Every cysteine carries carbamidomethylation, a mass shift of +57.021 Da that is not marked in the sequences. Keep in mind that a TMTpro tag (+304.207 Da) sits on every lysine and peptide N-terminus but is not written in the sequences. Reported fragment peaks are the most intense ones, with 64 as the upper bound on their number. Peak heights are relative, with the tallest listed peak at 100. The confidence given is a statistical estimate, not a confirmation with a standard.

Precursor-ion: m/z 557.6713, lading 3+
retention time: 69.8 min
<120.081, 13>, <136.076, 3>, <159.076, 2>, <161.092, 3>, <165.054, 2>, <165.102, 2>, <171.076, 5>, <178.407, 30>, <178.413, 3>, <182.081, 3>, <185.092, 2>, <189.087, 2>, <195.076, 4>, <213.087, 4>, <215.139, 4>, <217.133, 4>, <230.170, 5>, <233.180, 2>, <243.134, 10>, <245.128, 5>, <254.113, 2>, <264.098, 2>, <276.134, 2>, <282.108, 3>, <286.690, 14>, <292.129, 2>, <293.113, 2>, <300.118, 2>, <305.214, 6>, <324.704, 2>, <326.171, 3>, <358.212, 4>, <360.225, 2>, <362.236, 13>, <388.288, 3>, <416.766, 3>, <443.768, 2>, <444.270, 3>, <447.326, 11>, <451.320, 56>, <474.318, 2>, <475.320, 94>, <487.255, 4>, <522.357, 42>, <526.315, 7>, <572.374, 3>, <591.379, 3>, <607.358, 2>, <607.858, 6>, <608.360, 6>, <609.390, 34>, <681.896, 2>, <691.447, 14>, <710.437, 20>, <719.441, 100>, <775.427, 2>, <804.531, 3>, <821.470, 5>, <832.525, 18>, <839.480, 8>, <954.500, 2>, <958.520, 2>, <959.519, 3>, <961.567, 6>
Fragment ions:
* 451.32 = y(1) +K
* 522.36 = y(2) +A
* 609.39 = y(3) +S
* 710.44 = y(4) +T
* 839.48 = y(5) +E
* 362.24 = b(1) +G
* 475.32 = b(2) +I
* 572.37 = b(3) +P
* 719.44 = b(4) +F
* 832.53 = b(5) +L
* 961.57 = b(6) +E
* 591.38 = y(3)-H2O
* 821.47 = y(5)-H2O
* 447.33 = a(2)
* 691.45 = a(4)
* 804.53 = a(5)
* 159.08 = internal SA
* 161.09 = internal TS-CO
* 171.08 = internal TS-H2O
* 189.09 = internal TS
* 215.14 = internal LE-CO
* 217.13 = internal PF-CO
* 243.13 = internal LE
* 245.13 = internal PF
* 358.21 = internal IPF
* 487.26 = internal PFLE
* 120.08 = imm(F)
* 305.21 = whole tag
Call: GIPFLETSAK
Estimated confidence: very strong, 98%
PTMs: only the fixed ones
Theoretical neutral mass: 1669.9900 Da
Precursor error: +1.2 ppm
Order not shown by the fragments: none

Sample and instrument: Species: Homo sapiens. The protease here was trypsin. These are HCD spectra acquired on Orbitrap Fusion Lumos.